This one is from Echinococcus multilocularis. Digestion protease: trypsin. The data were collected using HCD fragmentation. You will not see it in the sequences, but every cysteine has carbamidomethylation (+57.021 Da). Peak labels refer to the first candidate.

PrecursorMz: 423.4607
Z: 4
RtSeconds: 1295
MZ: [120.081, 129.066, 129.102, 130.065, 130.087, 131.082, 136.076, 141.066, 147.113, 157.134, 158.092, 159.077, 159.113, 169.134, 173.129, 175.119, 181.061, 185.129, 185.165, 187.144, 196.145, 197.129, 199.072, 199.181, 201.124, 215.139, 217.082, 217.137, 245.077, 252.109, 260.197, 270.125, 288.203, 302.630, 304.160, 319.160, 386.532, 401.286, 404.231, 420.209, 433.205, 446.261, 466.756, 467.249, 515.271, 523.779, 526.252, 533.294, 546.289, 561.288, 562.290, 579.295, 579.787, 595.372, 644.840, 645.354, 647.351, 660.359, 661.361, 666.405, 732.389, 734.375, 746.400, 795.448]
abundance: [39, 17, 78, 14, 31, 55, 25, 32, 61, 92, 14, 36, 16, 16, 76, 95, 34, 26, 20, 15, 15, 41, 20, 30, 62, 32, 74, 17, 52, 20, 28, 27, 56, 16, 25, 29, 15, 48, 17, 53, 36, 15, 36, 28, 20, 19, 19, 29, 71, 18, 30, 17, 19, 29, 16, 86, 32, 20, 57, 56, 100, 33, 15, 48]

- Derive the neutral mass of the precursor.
  It is 1689.814 Da, since (m/z − 1.00728) × 4 gives that value.

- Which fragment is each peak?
  m/z 175.119: y1 +R
m/z 288.203: y2 +L
m/z 401.286: y3 +L
m/z 595.372: y5 +GH
m/z 666.405: y6 +A
m/z 795.448: y7 +E
m/z 466.756: y8++ +H
m/z 523.779: y9++ +N
m/z 644.840: y11++ +LE
m/z 159.077: b2 +GT
m/z 158.092: y1-NH3
m/z 579.295: y10-H2O++
m/z 579.787: y10-NH3++
m/z 141.066: b2-H2O
m/z 131.082: a2

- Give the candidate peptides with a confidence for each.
  GTDELENHEAGHLLR
Confidence in the match: 99%

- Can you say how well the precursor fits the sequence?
  By calculation the m/z is 423.4590, which means an error of +3.9 ppm.

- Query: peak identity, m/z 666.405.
  The peak at m/z 666.405 is assigned to y6, which represents the last 6 residues (AGHLLR), charge 1+.